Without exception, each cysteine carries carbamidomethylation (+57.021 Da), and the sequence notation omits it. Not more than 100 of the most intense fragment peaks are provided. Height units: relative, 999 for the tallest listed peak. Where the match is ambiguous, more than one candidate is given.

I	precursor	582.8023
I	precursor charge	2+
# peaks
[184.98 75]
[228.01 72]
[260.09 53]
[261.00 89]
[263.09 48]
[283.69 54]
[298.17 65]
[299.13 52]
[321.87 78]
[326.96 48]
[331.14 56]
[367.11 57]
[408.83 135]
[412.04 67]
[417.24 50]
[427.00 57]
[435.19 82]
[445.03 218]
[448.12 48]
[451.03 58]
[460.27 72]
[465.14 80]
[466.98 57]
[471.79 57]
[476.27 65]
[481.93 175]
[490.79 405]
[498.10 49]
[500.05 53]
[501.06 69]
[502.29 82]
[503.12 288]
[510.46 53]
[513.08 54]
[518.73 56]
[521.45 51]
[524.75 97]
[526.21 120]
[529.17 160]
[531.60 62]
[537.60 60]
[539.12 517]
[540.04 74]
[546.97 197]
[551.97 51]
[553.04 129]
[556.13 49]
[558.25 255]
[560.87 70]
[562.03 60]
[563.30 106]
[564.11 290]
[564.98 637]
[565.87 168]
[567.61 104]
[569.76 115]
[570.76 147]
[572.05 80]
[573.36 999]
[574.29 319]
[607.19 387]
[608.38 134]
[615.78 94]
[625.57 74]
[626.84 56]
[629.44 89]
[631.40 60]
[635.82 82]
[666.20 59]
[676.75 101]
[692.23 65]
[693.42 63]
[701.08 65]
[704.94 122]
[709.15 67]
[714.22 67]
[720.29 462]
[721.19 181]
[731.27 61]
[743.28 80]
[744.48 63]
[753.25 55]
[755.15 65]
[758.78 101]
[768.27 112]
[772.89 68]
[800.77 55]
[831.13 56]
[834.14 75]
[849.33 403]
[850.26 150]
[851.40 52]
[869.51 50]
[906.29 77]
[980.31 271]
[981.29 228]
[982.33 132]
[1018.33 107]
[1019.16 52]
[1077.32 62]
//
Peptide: SPMEIFEALK
Est. probability: 0.99
Intensity explained: 39%
Bond coverage: 9 of 9
Source protein: phosphoenolpyruvate carboxylase (KP509_20G053500, A0A8T2SG43)
Taxon: Ceratopteris richardii
Order not shown by the fragments: none
Fragment matches:
* 184.98 = b(2)
* 260.09 = y(2)
* 331.14 = y(3)
* 427.00 = b(4)-H2O
* 445.03 = b(4)
* 460.27 = y(4)
* 490.79 = y(8)^2+
* 539.12 = y(9)^2+
* 558.25 = b(5)
* 573.36 = precursor-H2O^2+
* 607.19 = y(5)
* 608.38 = y(5) M+1
* 720.29 = y(6)
* 721.19 = y(6) M+1
* 849.33 = y(7)
* 850.26 = y(7) M+1
* 980.31 = y(8)
* 1018.33 = b(9)
* 1019.16 = b(9) M+1

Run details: Sample organism: Ceratopteris richardii. Sample conditions: run type: fraction series; material: frond extract; extract: native extract, size exclusion chromatography. Protein digestion was performed with trypsin. Measurements were performed with Orbitrap Fusion as the instrument. The fragment scans are low resolution (about ±0.5 m/z).